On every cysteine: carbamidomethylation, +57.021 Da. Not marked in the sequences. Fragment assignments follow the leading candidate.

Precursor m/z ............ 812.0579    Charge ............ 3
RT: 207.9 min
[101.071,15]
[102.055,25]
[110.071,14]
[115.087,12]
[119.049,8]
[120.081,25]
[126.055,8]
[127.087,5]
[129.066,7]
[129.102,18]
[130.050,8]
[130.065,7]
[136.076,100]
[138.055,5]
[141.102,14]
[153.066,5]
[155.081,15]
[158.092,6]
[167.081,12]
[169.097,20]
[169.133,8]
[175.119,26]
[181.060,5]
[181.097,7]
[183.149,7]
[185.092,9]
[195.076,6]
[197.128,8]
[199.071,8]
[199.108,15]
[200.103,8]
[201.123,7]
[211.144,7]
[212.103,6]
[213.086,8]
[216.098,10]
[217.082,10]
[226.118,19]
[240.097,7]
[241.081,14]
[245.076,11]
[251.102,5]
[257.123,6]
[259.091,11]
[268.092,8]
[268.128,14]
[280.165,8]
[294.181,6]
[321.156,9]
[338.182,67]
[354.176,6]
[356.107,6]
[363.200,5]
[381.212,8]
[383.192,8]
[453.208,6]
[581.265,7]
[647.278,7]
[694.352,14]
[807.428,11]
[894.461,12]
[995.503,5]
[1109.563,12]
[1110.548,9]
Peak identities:
y1 +R: 175.119
y2 +Y: 338.182
y3 +D: 453.208
y4 +Q: 581.265
y5 +I: 694.352
y6 +L: 807.428
y7 +S: 894.461
y8 +T: 995.503
y9 +N: 1109.563
b2 +TP: 199.108
b6: 647.278
y1-NH3: 158.092
y2-NH3: 321.156
b2-H2O: 181.097
b3-H3PO4: 268.128
b4-H3PO4: 381.212
internal PA-CO: 141.102
internal PA: 169.097
internal LP-CO: 183.149
internal DT-H2O: 199.071
internal SL: 201.123
internal LP: 211.144
internal NT: 216.098
internal DT: 217.082
internal SY: 251.102
internal PAVD: 383.192
immonium Q: 101.071
immonium Y: 136.076
Hits:
* TPS(+79.97)LPAVDTSYINTSLIQDYR - 0.65
* TPSLPAVDTS(+79.97)YINTSLIQDYR - 0.15
* T(+79.97)PSLPAVDTSYINTSLIQDYR - 0.10
* TPSLPAVDT(+79.97)SYINTSLIQDYR - 0.05
Protein's organism: Homo sapiens
Measured neutral mass: 2433.152 Da

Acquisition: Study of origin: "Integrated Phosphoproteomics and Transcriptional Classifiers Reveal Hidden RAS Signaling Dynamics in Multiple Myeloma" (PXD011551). Taxonomy: Homo sapiens. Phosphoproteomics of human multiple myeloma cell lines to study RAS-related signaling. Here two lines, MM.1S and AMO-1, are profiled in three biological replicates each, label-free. Recorded for this sample: health: multiple myeloma; strain: MM.1S; extract: phosphopeptide enrichment (Fe3+-IMAC). Peptides were generated by digestion with trypsin. The measurements used Q Exactive Plus as the mass spectrometer and HCD for fragmentation.